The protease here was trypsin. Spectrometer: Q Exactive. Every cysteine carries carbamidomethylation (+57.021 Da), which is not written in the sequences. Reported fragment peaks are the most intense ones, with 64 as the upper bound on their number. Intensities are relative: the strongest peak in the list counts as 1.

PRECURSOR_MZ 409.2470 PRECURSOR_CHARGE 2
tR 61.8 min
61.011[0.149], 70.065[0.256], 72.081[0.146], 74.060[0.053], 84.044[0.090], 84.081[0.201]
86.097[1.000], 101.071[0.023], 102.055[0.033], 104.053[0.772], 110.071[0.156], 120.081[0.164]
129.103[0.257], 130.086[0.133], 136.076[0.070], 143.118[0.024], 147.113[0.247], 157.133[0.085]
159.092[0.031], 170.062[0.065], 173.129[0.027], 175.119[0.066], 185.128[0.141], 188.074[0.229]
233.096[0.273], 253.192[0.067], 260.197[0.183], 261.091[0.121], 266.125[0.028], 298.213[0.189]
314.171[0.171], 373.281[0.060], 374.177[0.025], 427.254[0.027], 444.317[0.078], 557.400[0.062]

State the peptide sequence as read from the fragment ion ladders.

The precursor is at m/z 409.2470, its charge is 2+, and its neutral mass is 816.479 Da.

The y series goes from the C-terminus, and its starting value is water plus a proton (19.018):
y1 147.113: +128.095 = K
y2 260.197: +113.084 = L/I
y3 373.281: +113.084 = L/I
y4 444.317: +71.036 = A
y5 557.400: +113.083 = L/I
From: last y ion; to: whole peptide (MH+); difference: 260.09 = a gap, perhaps E + M

Beginning at a proton (1.007), read the b ions from the N-terminus:
b2 261.091: +260.084 = a gap, perhaps E + M
b3 374.177: +113.086 = L/I

Result: [gap 260.084]LALLK, incomplete where a mass is shown. L is written for L/I.

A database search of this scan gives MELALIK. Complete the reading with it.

ME weighs 260.083, for the gap of 260.084.
Its calculated mass is 816.478 Da, and the precursor gives 816.479.

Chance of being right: 0.99
Ion assignments:
84.044  immonium E-H2O
84.081  immonium K-NH3
86.097  immonium L/I
102.055  immonium E
104.053  immonium M
129.103  y1-H2O
130.086  y1-NH3
147.113  y1
157.133  internal LA-CO
185.128  internal LA
233.096  a2
260.197  y2
261.091  b2
298.213  internal LAL
314.171  internal ELA
373.281  y3
374.177  b3
427.254  internal ELAL
444.317  y4
557.400  y5